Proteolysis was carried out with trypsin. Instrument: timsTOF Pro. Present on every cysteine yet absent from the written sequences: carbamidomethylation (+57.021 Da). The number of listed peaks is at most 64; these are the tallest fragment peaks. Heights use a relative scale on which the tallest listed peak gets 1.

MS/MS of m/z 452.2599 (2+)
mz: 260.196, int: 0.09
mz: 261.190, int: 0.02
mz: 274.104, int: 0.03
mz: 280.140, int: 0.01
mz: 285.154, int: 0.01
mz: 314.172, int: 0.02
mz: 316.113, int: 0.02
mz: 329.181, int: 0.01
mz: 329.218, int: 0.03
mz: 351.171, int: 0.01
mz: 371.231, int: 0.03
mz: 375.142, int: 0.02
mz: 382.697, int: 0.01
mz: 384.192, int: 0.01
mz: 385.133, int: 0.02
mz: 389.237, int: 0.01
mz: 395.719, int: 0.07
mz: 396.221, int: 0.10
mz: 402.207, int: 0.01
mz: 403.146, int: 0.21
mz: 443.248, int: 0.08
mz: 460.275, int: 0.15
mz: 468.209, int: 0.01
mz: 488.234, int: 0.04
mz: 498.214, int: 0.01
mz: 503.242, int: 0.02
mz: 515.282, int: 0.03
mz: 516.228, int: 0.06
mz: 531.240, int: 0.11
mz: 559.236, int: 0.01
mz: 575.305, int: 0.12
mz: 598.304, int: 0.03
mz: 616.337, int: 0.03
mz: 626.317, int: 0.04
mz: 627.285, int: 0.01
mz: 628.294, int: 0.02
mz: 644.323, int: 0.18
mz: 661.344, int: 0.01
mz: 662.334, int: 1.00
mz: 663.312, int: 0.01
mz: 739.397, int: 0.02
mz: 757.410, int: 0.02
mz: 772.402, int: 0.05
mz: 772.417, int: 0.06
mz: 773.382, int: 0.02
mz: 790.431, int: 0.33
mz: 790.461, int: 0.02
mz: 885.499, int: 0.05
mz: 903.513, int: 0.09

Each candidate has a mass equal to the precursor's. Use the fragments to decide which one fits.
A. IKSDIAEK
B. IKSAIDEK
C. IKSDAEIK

C. The counts of b and y ions that match are 7 for A, 6 for B and 11 for C.

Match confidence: 99%
Ion assignments: {"y6": 662.334, "y7": 790.431, "int. SDAE": 403.146, "b6": 644.323, "y4": 460.275, "y5": 575.305, "y2": 260.196, "parent": 903.513, "y7++": 395.719, "y7-H2O": 772.417, "b6-H2O": 626.317, "int. SDA": 274.104, "y3-H2O": 371.231, "b3": 329.218, "b5": 515.282, "b7": 757.410, "int. DAE": 316.113, "int. AEI": 314.172, "b7-H2O": 739.397, "y3": 389.237}